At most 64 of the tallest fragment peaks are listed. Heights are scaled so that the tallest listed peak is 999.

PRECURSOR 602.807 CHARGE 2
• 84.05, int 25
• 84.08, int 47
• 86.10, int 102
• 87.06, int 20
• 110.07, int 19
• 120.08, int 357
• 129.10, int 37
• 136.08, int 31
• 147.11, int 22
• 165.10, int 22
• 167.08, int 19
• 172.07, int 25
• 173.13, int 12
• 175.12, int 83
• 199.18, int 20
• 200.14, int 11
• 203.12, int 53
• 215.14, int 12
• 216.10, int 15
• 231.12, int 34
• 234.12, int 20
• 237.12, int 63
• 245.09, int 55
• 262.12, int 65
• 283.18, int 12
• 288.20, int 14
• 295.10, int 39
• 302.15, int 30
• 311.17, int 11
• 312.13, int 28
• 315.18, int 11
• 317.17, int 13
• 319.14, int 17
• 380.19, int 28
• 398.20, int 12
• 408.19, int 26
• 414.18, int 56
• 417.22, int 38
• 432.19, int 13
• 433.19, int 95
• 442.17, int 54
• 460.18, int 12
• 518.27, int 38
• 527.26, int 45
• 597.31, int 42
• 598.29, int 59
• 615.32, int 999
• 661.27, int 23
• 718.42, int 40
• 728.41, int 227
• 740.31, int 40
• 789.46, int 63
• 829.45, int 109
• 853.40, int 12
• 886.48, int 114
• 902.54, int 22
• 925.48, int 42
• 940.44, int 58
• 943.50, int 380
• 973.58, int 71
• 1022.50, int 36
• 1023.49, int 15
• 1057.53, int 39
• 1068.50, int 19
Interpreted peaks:
y1 +R 175.12
y4 +GAN 417.22
y5 +T 518.27
y6 +P 615.32
y7 +L 728.41
y8 +T 829.45
y9 +G 886.48
y10 +G 943.50
y11 +N 1057.53
b2 +FN 262.12
b3 +G 319.14
y6-H2O 597.31
y6-NH3 598.29
y10-H2O 925.48
b2-NH3 245.09
b5-NH3 460.18
a2 234.12
internal NG 172.07
internal TL 215.14
internal GGT 216.10
imm. L/I 86.10
imm. N 87.06
imm. F 120.08
Best hit: FNGGTLPTGANR [high]
Mods: none | Elemental formula: C51H81N17O17 | Monoisotopic mass: 1203.5996 Da | Backbone bonds with an ion: 9 of 11 | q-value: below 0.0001 | Neutral mass: 1203.599 Da | Order taken from the database: G9-N11
Probably co-isolated: MVALATSNLKR/2 at m/z 602.35, with b2 231.12, b3 302.15, y6 718.42, y7 789.46, y8 902.54, y9 973.58

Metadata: The sample was prepared from Schistosoma mansoni. The sample: material: esophageal fragment; time: adult, 45 days after mouse infection. Enzyme: trypsin.